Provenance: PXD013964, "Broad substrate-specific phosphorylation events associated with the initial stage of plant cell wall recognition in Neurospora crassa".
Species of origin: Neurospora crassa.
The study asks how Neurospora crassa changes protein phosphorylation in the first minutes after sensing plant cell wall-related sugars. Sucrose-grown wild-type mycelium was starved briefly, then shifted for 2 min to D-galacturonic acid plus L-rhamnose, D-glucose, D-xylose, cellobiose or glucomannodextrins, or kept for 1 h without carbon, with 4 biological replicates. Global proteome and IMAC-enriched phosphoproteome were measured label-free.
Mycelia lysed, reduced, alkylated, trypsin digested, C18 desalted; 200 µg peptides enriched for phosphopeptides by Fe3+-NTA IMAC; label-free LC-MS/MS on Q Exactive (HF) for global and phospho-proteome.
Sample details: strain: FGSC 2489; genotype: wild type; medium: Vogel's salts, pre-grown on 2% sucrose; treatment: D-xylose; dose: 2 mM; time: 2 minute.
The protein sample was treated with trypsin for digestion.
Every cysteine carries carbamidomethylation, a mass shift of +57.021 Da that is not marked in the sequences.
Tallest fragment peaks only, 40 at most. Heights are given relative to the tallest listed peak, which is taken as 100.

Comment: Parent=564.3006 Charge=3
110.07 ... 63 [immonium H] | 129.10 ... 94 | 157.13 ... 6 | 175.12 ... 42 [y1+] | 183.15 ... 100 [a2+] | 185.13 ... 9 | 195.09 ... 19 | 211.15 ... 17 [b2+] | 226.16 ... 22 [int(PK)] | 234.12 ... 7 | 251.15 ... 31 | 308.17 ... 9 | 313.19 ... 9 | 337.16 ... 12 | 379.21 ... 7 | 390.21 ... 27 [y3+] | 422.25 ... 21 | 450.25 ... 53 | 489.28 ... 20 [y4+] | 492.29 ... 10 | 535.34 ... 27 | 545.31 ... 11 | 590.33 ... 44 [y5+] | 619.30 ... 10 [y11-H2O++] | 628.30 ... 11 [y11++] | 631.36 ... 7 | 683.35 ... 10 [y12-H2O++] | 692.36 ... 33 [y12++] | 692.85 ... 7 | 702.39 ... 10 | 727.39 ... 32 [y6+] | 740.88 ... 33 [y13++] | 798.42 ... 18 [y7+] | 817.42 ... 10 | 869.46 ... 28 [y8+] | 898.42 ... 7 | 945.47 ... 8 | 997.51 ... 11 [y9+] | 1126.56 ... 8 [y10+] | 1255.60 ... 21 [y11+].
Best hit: PIPKEEQAAHTVSQR (prob. 99%)
Modified residues: none
Share of listed intensity explained: 60%
Backbone bonds with an ion: 12 of 14
Organism: Neurospora crassa